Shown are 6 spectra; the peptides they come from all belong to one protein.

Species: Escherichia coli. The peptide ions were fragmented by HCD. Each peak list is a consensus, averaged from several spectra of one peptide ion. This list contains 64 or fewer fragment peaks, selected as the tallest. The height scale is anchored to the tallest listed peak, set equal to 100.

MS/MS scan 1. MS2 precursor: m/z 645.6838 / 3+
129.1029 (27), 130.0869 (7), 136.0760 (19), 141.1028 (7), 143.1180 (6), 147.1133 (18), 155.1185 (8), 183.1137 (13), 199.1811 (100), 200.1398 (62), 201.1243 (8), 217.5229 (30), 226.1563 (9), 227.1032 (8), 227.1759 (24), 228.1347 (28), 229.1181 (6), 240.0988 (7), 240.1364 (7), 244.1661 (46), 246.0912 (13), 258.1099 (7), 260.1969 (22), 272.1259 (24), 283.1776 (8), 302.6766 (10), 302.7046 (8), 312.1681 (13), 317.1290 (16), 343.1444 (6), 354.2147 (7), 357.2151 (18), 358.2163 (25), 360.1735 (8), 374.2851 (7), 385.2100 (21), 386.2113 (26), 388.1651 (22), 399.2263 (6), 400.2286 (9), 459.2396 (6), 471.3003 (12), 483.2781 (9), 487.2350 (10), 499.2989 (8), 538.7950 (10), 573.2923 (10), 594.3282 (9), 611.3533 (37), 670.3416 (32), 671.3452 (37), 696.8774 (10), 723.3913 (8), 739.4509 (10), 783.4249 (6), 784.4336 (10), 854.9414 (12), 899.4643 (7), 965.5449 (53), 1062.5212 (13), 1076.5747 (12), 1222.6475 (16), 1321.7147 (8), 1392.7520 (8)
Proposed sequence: ILGGMAAVEQPEKPAAQPK
Estimated confidence: confident
Fragment ions: a2 199.1811 | y9 965.5449 | y2 244.1661 | y6 611.3533 | internal-LGG 228.1347 | y1-H2O 129.1029 | b2 227.1759 | y1 147.1133 | internal-GGMA 317.1290 | y11 1222.6475 | internal-GGM 246.0912 | y17++ 854.9414 | y10-NH3 1076.5747 | y13++ 696.8774 | y10-NH3++ 538.7950 | y7 739.4509 | y2-H2O 226.1563 | y6-NH3 594.3282 | y9++ 483.2781 | y12 1321.7147 | y13 1392.7520 | y14-H2O++ 723.3913 | y3-H2O 354.2147 | y1-NH3 130.0869 | internal-PAA 240.1364

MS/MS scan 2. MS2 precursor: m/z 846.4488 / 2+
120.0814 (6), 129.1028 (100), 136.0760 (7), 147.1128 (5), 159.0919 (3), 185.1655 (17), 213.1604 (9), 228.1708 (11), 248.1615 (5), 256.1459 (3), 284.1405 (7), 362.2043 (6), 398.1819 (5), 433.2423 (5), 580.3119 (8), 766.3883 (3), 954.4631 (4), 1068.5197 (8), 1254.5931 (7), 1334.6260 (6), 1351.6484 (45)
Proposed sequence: IVKPWNSTWFANTK
Estimated confidence: confident
Fragment ions: y1-H2O 129.1028 | y11 1351.6484 | a2 185.1655 | internal-VK 228.1708 | b2 213.1604 | y9 1068.5197 | y5 580.3119 | internal-PW 284.1405 | y10 1254.5931 | y3 362.2043 | y11-NH3 1334.6260 | immonium F 120.0814 | y1 147.1128 | y4 433.2423 | internal-PWN 398.1819 | y2 248.1615 | y8 954.4631 | internal-PW-CO 256.1459 | y6 766.3883 | immonium W 159.0919

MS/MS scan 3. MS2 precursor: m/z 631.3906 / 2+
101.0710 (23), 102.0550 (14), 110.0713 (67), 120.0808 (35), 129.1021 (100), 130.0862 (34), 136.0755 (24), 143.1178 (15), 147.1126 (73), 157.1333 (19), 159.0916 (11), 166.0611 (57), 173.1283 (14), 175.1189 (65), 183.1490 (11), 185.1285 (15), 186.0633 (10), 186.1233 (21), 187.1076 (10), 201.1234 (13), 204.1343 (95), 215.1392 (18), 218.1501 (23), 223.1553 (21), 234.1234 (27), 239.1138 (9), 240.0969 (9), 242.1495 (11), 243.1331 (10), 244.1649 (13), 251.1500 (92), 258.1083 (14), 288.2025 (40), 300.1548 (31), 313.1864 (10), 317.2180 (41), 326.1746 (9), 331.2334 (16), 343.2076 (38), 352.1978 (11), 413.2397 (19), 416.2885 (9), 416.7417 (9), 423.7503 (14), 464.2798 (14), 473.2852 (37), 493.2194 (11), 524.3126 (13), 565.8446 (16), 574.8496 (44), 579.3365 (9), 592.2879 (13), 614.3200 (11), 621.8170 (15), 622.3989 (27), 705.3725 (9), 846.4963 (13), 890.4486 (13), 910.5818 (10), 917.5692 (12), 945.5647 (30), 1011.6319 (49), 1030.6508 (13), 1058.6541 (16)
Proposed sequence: IHTARPGIVIGK
Estimated confidence: confident
Fragment ions: y1-H2O 129.1021 | y2 204.1343 | b2 251.1500 | y1 147.1126 | immonium H 110.0713 | y10 1011.6319 | y11++ 574.8496 | y3 317.2180 | b9++ 473.2852 | y1-NH3 130.0862 | b9 945.5647 | a2 223.1553 | y2-H2O 186.1233 | b10 1058.6541 | y11-H2O++ 565.8446 | b9-H2O++ 464.2798 | b8++ 423.7503 | b8 846.4963 | a10 1030.6508 | a9 917.5692 | b3 352.1978 | y2-NH3 187.1076 | y9 910.5818 | y4 416.2885 | internal-HT 239.1138 | b5 579.3365

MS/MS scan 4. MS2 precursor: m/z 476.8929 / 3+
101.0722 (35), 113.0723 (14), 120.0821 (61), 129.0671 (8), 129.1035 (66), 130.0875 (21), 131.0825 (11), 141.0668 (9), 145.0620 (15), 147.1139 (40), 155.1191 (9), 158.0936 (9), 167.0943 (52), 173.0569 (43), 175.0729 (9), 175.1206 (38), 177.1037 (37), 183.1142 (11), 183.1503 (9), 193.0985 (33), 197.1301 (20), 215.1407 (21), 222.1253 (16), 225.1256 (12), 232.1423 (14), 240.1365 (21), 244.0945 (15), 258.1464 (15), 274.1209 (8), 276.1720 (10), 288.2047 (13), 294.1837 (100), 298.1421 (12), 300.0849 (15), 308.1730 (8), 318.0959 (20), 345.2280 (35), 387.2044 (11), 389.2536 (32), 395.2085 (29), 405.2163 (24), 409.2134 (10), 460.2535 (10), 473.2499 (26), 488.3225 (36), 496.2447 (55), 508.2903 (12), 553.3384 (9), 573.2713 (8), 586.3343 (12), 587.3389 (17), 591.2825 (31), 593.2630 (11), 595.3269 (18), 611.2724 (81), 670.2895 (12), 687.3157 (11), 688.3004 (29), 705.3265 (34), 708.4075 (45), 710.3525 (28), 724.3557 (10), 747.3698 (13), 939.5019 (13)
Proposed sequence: KEFADNLDSDFK
Estimated confidence: confident
Fragment ions: y2 294.1837 | y5 611.2724 | y1-H2O 129.1035 | immonium F 120.0821 | y4 496.2447 | y1 147.1139 | b6 705.3265 | b5 591.2825 | b6-NH3 688.3004 | b3 405.2163 | b2-H2O 240.1365 | y1-NH3 130.0875 | internal-DSD 318.0959 | internal-DSD-H2O 300.0849 | b2 258.1464 | b3-H2O 387.2044 | y5-H2O 593.2630 | b6-H2O 687.3157 | y3 409.2134 | y2-H2O 276.1720 | y6 724.3557 | b5-H2O 573.2713

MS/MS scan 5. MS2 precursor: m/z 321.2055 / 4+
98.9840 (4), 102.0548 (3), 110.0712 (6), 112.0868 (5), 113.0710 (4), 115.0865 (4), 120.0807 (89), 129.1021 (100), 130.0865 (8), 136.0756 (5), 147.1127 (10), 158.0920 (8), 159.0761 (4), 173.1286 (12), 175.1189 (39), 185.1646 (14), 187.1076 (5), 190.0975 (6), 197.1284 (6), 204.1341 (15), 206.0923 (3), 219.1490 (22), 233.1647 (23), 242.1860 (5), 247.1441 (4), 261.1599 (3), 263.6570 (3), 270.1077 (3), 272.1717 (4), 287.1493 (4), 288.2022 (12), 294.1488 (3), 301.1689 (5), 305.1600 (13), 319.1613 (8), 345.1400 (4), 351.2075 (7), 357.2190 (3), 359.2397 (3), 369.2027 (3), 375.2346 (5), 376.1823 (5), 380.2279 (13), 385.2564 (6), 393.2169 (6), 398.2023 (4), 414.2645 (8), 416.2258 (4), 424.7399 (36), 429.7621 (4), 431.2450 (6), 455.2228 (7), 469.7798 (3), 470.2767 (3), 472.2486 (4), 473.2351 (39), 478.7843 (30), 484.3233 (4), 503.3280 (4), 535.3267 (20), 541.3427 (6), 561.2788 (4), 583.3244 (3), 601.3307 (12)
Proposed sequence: IVIERPAKSIR
Estimated confidence: confident
Fragment ions: y1 175.1189 | y8++ 478.7843 | y9++ 535.3267 | a2 185.1646 | y2 288.2022 | y1-NH3 158.0920 | y7++ 414.2645 | y3 375.2346 | immonium R-NH3 112.0868 | y4 503.3280 | immonium E 102.0548 | y8-H2O++ M+1 470.2767 | y8-H2O++ 469.7798 | y9+++ 357.2190

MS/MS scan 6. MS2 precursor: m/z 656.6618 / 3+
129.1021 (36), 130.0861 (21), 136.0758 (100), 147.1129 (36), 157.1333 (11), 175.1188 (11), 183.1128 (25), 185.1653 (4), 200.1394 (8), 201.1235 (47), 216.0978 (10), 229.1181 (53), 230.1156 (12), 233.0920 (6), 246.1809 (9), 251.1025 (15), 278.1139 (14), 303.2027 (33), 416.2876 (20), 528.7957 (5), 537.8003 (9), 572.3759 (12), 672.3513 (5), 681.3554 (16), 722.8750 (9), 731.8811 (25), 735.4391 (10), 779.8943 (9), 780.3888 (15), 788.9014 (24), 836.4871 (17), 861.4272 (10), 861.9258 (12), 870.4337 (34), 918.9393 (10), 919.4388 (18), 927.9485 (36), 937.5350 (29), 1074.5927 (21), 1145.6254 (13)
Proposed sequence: IDYNTSEAHTTYGVIGVK
Estimated confidence: confident
Fragment ions: immonium Y 136.0758 | b2 229.1181 | a2 201.1235 | y1 147.1129 | y17++ 927.9485 | y1-H2O 129.1021 | y16++ 870.4337 | y3 303.2027 | y9 937.5350 | y14++ 731.8811 | y15++ 788.9014 | y1-NH3 130.0861 | y10 1074.5927 | y4 416.2876 | y17-NH3++ 919.4388 | y8 836.4871 | y13++ 681.3554 | y15-NH3++ 780.3888 | internal-YN 278.1139 | y11 1145.6254 | y16-H2O++ M+1 861.9258 | y6 572.3759 | y17-H2O++ 918.9393 | y7 735.4391 | internal-NT 216.0978 | y16-H2O++ 861.4272 | y15-H2O++ 779.8943 | y14-H2O++ 722.8750 | y2 246.1809 | y10++ 537.8003 | y10-H2O++ 528.7957 | y13-H2O++ 672.3513

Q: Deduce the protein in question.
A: Small ribosomal subunit protein uS3 (rpsC, P0A7V3).

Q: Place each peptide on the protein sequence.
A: IVKPWNSTWFANTK (14-27), KEFADNLDSDFK (27-38), IVIERPAKSIR (55-65), IHTARPGIVIGK (68-79), IDYNTSEAHTTYGVIGVK (182-199), ILGGMAAVEQPEKPAAQPK (207-225).

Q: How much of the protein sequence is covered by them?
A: Covered: 85 of 233 residues = 36%.